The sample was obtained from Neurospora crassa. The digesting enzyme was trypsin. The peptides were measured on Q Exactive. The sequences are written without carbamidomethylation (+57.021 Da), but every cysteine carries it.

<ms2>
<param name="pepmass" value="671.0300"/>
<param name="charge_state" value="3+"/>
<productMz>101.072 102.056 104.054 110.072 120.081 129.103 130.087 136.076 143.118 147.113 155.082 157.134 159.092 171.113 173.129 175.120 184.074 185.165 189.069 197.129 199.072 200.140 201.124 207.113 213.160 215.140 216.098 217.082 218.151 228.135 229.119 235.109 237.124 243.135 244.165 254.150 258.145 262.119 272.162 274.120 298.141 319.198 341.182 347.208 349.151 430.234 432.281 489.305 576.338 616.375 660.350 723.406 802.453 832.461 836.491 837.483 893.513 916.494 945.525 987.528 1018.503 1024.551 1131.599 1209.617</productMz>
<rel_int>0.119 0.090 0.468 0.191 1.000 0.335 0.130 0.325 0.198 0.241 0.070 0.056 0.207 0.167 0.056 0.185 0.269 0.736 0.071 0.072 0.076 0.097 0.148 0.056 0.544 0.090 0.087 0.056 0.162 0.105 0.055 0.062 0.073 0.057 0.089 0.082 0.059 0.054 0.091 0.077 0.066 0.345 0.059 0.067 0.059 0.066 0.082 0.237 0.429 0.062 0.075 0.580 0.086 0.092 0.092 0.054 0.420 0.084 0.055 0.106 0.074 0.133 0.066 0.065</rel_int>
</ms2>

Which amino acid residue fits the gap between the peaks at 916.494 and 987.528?
The interval measures 71.034 and matches alanine (A), residue mass 71.037.

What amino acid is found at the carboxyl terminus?
K, lysine.

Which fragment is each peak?
147.113	y1 +K
218.151	y2 +A
319.198	y3 +T
432.281	y4 +L
489.305	y5 +G
576.338	y6 +S
723.406	y7 +F
836.491	y8 +L
893.513	y9 +G
1024.551	y10 +M
213.160	b2 +IV
802.453	b8
916.494	b10 +GG
987.528	b11 +A
129.103	y1-H2O
130.087	y1-NH3
200.140	y2-H2O
201.124	y2-NH3
660.350	y14-H2O 2+
185.165	a2
143.118	IG-CO internal
171.113	IG internal
189.069	MG internal
197.129	LT-H2O internal
207.113	FS-CO internal
215.140	LT internal
216.098	SQ internal
228.135	IGG internal
235.109	FS internal
254.150	GLT-H2O internal
258.145	SGL internal
262.119	GGF internal
272.162	GLT internal
349.151	GGFS internal
101.072	imm. Q
104.054	imm. M
120.081	imm. F

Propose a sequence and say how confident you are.
IVIGGFSQGGAMGLFSGLTAK, secure, 99%